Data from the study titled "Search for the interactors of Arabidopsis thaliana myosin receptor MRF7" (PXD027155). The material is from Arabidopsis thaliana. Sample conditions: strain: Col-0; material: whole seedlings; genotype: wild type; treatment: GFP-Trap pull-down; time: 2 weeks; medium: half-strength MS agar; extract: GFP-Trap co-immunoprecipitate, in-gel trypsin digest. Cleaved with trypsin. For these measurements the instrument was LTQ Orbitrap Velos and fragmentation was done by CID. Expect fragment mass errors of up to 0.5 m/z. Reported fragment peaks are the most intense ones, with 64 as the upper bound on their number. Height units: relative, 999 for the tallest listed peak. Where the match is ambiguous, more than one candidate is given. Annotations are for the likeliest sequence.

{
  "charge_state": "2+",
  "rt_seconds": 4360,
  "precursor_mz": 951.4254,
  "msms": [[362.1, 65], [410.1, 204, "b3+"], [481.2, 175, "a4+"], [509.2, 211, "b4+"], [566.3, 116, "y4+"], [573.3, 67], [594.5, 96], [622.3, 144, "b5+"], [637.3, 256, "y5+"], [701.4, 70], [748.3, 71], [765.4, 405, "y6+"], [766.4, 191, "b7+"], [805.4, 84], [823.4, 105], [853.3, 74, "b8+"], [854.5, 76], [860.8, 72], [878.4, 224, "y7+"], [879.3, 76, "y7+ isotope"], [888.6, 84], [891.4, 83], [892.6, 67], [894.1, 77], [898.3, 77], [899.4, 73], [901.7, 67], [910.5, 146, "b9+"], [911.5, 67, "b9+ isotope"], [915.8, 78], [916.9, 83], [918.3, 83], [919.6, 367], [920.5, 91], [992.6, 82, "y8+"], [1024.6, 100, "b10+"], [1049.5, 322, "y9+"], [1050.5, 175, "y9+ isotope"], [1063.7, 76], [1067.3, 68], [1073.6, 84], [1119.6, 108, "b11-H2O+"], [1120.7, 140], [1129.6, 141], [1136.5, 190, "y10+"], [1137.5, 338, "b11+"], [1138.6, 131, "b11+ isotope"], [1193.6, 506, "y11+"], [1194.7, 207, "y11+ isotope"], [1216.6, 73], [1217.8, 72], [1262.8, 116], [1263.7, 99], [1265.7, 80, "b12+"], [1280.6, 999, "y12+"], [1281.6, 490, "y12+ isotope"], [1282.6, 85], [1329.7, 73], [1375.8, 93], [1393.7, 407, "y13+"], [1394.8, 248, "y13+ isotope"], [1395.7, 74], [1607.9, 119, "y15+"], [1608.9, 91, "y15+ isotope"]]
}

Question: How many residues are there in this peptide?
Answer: Length: 17 residues.

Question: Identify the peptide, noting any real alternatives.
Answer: FM(ox)DVISGSGNIQADM(ox)ER 99%

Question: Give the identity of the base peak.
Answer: The ion at m/z 1280.6 is y12+, corresponding to the last 12 residues (SGSGNIQADMER), charge 1+.

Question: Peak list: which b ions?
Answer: b3, b4, b5, b7, b8, b9, b10, b11 and b12.

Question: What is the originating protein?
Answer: Glycolipid transfer protein 1 (GLTP1, O22797), residues 159 to 175.